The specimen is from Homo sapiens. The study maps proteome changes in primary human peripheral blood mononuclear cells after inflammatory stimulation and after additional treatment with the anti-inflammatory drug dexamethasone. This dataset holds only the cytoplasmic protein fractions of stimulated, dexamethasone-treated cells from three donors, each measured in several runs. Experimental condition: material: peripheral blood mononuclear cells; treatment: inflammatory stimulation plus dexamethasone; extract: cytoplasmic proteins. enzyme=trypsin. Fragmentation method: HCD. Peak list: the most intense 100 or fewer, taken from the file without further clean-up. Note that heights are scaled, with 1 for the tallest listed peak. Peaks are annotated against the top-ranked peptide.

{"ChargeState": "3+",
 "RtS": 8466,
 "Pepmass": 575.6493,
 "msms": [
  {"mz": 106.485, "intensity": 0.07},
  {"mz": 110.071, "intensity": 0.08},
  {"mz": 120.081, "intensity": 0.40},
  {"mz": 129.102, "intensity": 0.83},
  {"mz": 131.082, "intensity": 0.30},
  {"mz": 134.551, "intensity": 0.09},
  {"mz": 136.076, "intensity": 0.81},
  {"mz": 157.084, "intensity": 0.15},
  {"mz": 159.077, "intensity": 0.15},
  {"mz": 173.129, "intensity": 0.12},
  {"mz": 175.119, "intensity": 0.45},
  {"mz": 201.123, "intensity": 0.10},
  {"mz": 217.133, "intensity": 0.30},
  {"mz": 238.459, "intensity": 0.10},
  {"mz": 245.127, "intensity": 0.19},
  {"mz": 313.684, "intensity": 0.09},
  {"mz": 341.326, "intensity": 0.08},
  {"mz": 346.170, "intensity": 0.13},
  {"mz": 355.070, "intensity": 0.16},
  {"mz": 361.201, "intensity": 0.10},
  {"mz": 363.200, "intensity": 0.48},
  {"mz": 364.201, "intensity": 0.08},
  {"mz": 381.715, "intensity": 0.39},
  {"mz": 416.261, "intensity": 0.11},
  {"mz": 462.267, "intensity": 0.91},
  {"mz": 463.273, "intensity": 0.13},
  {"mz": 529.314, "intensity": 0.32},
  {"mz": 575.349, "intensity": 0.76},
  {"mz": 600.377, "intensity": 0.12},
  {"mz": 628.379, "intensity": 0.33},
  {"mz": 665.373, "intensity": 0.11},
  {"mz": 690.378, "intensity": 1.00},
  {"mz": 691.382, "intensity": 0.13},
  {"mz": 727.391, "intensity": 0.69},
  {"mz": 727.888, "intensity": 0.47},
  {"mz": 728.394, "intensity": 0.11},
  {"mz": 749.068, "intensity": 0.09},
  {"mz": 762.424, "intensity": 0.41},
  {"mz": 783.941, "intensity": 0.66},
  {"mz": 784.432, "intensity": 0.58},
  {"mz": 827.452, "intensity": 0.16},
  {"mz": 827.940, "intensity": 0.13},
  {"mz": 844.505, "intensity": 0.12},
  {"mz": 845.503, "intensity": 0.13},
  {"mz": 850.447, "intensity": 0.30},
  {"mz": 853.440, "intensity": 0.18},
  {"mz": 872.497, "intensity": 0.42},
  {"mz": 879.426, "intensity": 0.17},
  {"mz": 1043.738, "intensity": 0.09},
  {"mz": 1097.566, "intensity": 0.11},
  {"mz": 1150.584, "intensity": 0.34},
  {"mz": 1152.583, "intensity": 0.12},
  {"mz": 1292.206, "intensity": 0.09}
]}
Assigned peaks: imm F = 120.081; a2 = 131.082; imm Y = 136.076; b2 = 159.077; int. SI-28 = 173.129; y1 = 175.119; int. SI = 201.123; int. PF-28 = 217.133; int. PF = 245.127; y3-17 = 346.170; y3 = 363.200; y3+i = 364.201; y4 = 462.267; y4+i = 463.273; b5 = 529.314; b6 = 628.379; y6 = 690.378; y6+i = 691.382; y12(2+) = 727.391; y12(2+)+i = 727.888; y12(2+)+2i = 728.394; y13(2+) = 783.941; y14(2+) = 827.452; a8 = 844.505; a8+i = 845.503; y7 = 853.440; b8 = 872.497; y9 = 1097.566; b10 = 1150.584
Assignment: ASITRVPFYDLVSTR, probability 0.99
Modified residues: none
Chemical formula: C78H125N21O23
Precursor error: +0.2 ppm
Matched intensity: 65%
Cleavages seen: 11 of 14
Protein match: Cytohesin-4 (CYTH4, Q9UIA0)
Species: Homo sapiens
Measured neutral mass: 1723.926 Da